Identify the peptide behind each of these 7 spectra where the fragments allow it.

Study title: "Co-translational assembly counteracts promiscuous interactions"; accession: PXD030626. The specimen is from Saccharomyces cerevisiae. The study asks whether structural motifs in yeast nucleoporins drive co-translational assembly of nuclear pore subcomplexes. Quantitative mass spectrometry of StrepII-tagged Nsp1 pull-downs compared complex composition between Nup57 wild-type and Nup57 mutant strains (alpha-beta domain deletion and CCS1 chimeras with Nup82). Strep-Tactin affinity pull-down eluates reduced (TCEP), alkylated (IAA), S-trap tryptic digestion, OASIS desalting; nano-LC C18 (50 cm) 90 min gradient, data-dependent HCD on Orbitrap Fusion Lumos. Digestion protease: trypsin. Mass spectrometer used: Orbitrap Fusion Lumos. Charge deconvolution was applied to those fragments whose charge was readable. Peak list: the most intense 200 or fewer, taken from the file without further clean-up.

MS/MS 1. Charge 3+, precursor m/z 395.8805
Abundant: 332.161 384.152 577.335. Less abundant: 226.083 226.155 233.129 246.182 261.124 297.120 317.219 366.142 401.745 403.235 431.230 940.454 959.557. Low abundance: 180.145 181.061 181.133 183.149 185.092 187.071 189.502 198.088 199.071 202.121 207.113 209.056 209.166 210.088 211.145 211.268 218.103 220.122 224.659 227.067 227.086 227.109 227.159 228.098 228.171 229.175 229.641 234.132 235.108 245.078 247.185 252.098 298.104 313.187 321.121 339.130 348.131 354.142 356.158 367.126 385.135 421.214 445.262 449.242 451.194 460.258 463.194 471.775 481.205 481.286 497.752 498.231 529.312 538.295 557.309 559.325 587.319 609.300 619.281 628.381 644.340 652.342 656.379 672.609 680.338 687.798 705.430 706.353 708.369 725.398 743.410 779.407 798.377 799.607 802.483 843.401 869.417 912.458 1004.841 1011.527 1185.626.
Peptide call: QDAS[Dehydrated]PKPYAVK, probability 0.40; QD[Dehydrated]ASPKPYAVK, probability 0.35
Peaks accounted for for the first candidate: 577.335 = y(5); 332.161 = int. PYA; 384.152 = b(4); 366.142 = b(4)-H2O; 226.155 = int. PK; 261.124 = int. PY; 233.129 = int. PY-CO; 226.083 = b(2)-H2O; 317.219 = y(3); 431.230 = int. PYAV; 297.120 = b(3)-H2O; 246.182 = y(2); 940.454 = b(9); 401.745 = y(7) 2+; 609.300 = b(6); 1185.626 = prec; 356.158 = a(4); 705.430 = y(6); 367.126 = b(4)-NH3; 227.067 = b(2)-NH3; 463.194 = b(5)-H2O; 869.417 = b(8); 912.458 = a(9); 235.108 = int. YA; 557.309 = int. PKPYA; 706.353 = b(7); 481.205 = b(5); 802.483 = y(7); 298.104 = b(3)-NH3; 471.775 = y(9) 2+; 234.132 = int. PY-CO 13C; 228.171 = y(2)-H2O; 656.379 = int. PKPYAV; 207.113 = int. YA-CO; 460.258 = int. KPYA; 227.086 = b(2)-H2O 13C; 247.185 = y(2) 13C; 187.071 = int. DA; 229.175 = y(2)-H2O 13C

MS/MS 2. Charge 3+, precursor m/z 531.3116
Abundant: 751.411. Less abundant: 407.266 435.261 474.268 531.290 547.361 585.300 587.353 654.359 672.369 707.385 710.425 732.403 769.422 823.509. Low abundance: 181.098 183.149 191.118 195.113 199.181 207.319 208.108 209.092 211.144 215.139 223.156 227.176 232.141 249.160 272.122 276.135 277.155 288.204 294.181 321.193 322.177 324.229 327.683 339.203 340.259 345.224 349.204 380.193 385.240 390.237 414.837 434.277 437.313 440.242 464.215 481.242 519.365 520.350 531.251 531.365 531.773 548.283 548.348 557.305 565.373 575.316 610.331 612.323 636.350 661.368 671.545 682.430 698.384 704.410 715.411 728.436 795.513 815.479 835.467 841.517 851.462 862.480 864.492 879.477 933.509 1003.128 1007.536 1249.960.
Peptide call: none found

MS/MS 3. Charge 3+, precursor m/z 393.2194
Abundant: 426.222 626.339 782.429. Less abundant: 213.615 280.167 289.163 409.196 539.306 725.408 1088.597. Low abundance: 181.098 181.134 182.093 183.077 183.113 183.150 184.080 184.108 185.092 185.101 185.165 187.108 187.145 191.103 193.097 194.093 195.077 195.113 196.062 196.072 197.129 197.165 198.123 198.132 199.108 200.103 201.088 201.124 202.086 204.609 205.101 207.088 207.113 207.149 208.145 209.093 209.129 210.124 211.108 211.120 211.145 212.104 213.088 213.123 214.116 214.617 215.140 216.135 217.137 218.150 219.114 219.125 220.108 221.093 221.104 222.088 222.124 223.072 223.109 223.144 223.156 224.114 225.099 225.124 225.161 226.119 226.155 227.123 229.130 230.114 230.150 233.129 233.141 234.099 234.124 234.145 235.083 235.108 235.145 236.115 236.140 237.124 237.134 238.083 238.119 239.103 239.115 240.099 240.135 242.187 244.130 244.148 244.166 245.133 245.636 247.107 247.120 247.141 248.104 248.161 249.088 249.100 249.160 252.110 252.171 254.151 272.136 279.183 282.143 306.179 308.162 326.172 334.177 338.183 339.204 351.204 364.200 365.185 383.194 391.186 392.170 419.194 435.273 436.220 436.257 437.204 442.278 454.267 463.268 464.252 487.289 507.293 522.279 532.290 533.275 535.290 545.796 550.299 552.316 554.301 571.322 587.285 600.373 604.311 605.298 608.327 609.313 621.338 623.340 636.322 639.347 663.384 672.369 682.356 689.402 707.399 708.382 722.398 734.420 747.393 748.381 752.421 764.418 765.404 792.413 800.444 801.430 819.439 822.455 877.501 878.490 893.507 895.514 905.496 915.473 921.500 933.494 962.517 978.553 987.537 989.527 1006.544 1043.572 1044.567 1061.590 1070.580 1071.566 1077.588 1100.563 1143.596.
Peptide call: AQT[Dehydrated]LGVSIHNR, probability 0.90
Matched intensity: 69%
From protein: Nucleoporin NUP82 (NUP82, P40368)
Peaks accounted for: 626.339 = y(5); 426.222 = y(3); 782.429 = y(7); 539.306 = y(4); 289.163 = y(2); 213.615 = y(3) 2+; 725.408 = y(6); 1088.597 = y(10)-H2O; 409.196 = y(3)-NH3; 895.514 = y(8); 609.313 = y(5)-NH3; 272.136 = y(2)-NH3; 197.129 = int. T[Dehydrated]L; 244.130 = int. GVS; 183.077 = b(2)-NH3; 608.327 = y(5)-H2O; 252.110 = int. HN; 765.404 = y(7)-NH3; 436.220 = b(5)-NH3; 338.183 = int. SIH; 187.108 = int. VS; 214.116 = y(3) 2+ 13C; 254.151 = int. T[Dehydrated]LG; 226.119 = int. GVS-H2O; 764.418 = y(7)-H2O; 522.279 = y(4)-NH3; 212.104 = int. QT[Dehydrated]; 201.124 = int. SI; 535.290 = b(6)-NH3; 708.382 = y(6)-NH3; 552.316 = b(6); 200.103 = b(2); 639.347 = b(7); 205.101 = y(3)-NH3 2+; 621.338 = b(7)-H2O; 978.553 = y(9); 707.399 = y(6)-H2O; 198.132 = int. T[Dehydrated]L 13C; 878.490 = y(8)-NH3; 194.093 = int. QT[Dehydrated]-H2O; 236.140 = int. T[Dehydrated]LG-H2O; 214.617 = y(3) 2+ 13C2; 245.133 = int. GVS 13C; 224.114 = int. HN-CO; 183.113 = int. SI-H2O; 184.080 = b(2)-NH3 13C; 734.420 = b(8)-H2O; 184.108 = int. QT[Dehydrated]-CO; 227.123 = int. GVS-H2O 13C; 877.501 = y(8)-H2O; 182.093 = b(2)-H2O

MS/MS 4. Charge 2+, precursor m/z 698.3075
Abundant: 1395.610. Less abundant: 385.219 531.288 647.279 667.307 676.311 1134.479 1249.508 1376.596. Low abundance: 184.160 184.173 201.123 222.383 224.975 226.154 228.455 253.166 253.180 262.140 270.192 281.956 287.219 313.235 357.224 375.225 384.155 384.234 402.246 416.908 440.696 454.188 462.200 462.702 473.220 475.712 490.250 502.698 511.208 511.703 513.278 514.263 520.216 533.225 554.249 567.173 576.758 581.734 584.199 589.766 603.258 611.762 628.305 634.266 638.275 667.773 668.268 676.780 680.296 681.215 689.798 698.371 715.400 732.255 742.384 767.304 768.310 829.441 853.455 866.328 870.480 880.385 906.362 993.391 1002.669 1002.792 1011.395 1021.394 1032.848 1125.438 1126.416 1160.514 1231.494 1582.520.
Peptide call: LRDENPKDLDK with an iron(III) ion in place of three protons (+52.911 Da) (unlocalised), probability 0.90
From protein: Acetyl-CoA carboxylase (ACC1, Q00955)
Peaks accounted for: 1395.610 = prec; 1249.508 = b(10); 385.219 = b(3); 1134.479 = b(9); 1011.395 = y(8); 567.173 = b(4); 993.391 = y(8)-H2O; 829.441 = y(7); 270.192 = b(2); 253.166 = b(2)-NH3; 490.250 = y(4); 1231.494 = b(10)-H2O; 681.215 = b(5); 357.224 = a(3); 689.798 = prec-NH3 2+; 715.400 = y(6); 906.362 = b(7); 375.225 = y(3); 473.220 = y(4)-NH3; 1021.394 = b(8); 1126.416 = y(9); 262.140 = y(2)

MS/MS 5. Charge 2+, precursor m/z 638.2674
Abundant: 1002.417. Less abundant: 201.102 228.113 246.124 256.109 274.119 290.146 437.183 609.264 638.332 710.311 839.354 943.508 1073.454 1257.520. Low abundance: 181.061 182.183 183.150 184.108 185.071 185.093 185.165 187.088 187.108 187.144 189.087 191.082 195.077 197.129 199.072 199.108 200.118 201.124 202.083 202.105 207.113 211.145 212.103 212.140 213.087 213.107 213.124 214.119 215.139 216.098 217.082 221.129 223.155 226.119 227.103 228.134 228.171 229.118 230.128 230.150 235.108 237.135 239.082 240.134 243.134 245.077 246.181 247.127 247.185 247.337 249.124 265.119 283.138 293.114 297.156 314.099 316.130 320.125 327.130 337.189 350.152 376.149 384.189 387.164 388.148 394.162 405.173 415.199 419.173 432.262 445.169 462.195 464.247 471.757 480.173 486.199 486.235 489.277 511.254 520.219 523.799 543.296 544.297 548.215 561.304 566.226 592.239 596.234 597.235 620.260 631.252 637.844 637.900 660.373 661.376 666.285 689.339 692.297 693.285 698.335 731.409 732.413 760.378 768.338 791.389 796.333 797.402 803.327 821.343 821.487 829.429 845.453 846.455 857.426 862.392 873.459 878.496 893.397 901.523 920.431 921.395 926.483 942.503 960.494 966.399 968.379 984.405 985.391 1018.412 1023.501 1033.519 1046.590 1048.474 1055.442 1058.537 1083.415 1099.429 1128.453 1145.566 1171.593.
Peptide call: W[Oxidation]AYETFGDDR, probability 0.90
Matched intensity: 60%
From protein: Acetyl-CoA carboxylase (ACC1, Q00955)
Peaks accounted for: 1002.417 = y(8); 246.124 = a(2); 710.311 = y(6); 839.354 = y(7); 290.146 = y(2); 1073.454 = y(9); 274.119 = b(2); 256.109 = b(2)-H2O; 609.264 = y(5); 437.183 = b(3); 821.343 = y(7)-H2O; 462.195 = y(4); 419.173 = b(3)-H2O; 548.215 = b(4)-H2O; 984.405 = y(8)-H2O; 985.391 = y(8)-NH3; 293.114 = int. YE; 968.379 = b(8)-H2O; 207.113 = int. AY-CO; 247.127 = a(2) 13C; 394.162 = int. YET; 265.119 = int. YE-CO; 445.169 = y(4)-NH3; 592.239 = y(5)-NH3; 1055.442 = y(9)-H2O; 566.226 = b(4); 1083.415 = b(9)-H2O; 693.285 = y(6)-NH3; 235.108 = int. AY; 221.129 = int. TF-CO; 405.173 = y(3); 249.124 = int. TF; 692.297 = y(6)-H2O; 388.148 = y(3)-NH3; 376.149 = int. YET-H2O; 320.125 = int. FGD; 796.333 = b(6)-H2O; 387.164 = y(3)-H2O

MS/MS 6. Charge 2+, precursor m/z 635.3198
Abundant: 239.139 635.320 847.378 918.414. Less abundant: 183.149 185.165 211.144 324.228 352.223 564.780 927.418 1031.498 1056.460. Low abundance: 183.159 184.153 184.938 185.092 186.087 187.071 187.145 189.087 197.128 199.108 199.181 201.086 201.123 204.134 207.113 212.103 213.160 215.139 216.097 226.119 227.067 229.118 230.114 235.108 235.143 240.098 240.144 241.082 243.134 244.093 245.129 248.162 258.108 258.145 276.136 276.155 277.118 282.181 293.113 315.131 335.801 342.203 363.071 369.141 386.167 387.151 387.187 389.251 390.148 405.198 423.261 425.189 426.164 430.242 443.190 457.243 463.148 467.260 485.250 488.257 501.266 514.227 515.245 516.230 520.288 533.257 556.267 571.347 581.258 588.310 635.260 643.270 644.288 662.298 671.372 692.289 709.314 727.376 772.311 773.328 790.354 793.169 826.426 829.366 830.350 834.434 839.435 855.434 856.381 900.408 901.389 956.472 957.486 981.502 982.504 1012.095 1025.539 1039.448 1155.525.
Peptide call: [Formyl]-IPIAGQEQEEK, probability 0.90
Matched intensity: 65%
From protein: Nucleoporin NUP159 (NUP159, P40477)
Peaks accounted for: 918.414 = y(8); 847.378 = y(7); 239.139 = b(2); 635.320 = prec 2+; 352.223 = b(3); 1031.498 = y(9); 324.228 = a(3); 211.144 = a(2); 564.780 = y(10) 2+; 282.181 = int. PIA; 662.298 = y(5); 533.257 = y(4); 423.261 = b(4); 790.354 = y(6); 901.389 = y(8)-NH3; 387.187 = y(3)-H2O; 900.408 = y(8)-H2O; 230.114 = int. QE-CO; 258.108 = int. QE; 276.155 = y(2); 515.245 = y(4)-H2O; 405.198 = y(3); 773.328 = y(6)-NH3; 240.098 = int. QE-H2O; 369.141 = int. EQE-H2O; 258.145 = y(2)-H2O; 386.167 = int. QEQ; 644.288 = y(5)-H2O; 186.087 = int. GQ; 829.366 = y(7)-H2O; 387.151 = int. EQE; 830.350 = y(7)-NH3; 516.230 = y(4)-NH3; 315.131 = int. GQE; 467.260 = int. PIAGQ; 443.190 = int. GQEQ; 240.144 = b(2) 13C; 556.267 = y(10)-NH3 2+

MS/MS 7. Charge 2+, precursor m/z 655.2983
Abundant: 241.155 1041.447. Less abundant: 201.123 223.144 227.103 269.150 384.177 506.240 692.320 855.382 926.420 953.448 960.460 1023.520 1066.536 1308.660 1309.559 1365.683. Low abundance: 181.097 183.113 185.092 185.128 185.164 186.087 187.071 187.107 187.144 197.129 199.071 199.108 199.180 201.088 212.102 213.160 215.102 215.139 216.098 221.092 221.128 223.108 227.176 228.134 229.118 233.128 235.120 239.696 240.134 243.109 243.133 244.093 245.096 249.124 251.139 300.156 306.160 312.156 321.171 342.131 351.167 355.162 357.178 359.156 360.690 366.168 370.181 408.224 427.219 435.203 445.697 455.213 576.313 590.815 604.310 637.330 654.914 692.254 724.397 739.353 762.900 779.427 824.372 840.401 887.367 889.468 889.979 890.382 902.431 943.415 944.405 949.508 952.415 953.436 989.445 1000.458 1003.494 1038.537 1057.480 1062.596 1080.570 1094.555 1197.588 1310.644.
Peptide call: [Delta:H(2)C(2)]-ELDAYWAEMR, probability 0.65
Peaks accounted for: 1041.447 = y(8); 241.155 = a(2); 692.320 = y(5); 855.382 = y(6); 926.420 = y(7); 384.177 = b(3); 506.240 = y(4); 201.123 = int. LD-CO; 269.150 = b(2); 366.168 = b(3)-H2O; 455.213 = b(4); 306.160 = y(2); 229.118 = int. LD; 435.203 = y(3); 251.139 = b(2)-H2O; 427.219 = a(4); 300.156 = int. LDA; 187.071 = int. DA; 201.088 = int. AE